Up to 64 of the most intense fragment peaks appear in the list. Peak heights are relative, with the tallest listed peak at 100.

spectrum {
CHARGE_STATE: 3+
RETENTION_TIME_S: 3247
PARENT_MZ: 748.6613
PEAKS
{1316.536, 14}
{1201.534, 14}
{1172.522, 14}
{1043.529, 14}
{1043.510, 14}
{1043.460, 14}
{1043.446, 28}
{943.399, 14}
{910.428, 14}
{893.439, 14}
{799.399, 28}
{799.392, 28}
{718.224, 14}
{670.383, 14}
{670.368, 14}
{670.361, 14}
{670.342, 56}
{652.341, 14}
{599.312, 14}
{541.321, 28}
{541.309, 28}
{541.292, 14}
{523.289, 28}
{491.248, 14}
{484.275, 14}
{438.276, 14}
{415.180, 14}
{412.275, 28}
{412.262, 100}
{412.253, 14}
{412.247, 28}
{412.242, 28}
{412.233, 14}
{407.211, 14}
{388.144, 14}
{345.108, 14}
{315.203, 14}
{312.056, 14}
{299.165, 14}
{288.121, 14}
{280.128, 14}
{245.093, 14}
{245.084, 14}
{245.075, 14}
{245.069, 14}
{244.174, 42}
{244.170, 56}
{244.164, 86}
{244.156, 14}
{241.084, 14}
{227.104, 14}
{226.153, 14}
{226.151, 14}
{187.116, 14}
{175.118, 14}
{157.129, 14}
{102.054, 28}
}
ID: ALLGEDGGDDEEDEEEEPAPK
Chance of being right: 0.99
Other contenders: n/a
Chemical formula: C91H138N22O44
Monoisotopic mass: 2242.9237 Da
Share of listed intensity explained: 34%
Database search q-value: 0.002
Protein match: Eukaryotic translation initiation factor 5B (CHLRE_02g078100v5, A0A2K3E0D8)
Residues: 103-123
Taxon: Chlamydomonas reinhardtii
Observed mass: 2242.962 Da
Termini: one end was not made by the enzyme
Order not fixed by the main ion series: A1-E5, G7-D10, P20-K21
Peak labels:
imm. E 102.05
y2-H2O 226.15
y2 244.16
y3 315.20
y4 412.25
int LGED 415.18
b5 484.28
y5-H2O 523.29
y5 541.29
b6 599.31
y6-H2O 652.34
y6 670.34
y7 799.39
y8-H2O 910.43
b10 943.40
y9 1043.45
b13 1316.54

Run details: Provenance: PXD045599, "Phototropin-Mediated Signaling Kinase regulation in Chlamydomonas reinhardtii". The sample is from Chlamydomonas reinhardtii. Digest: trypsin. Mass spectrometer: TripleTOF 5600.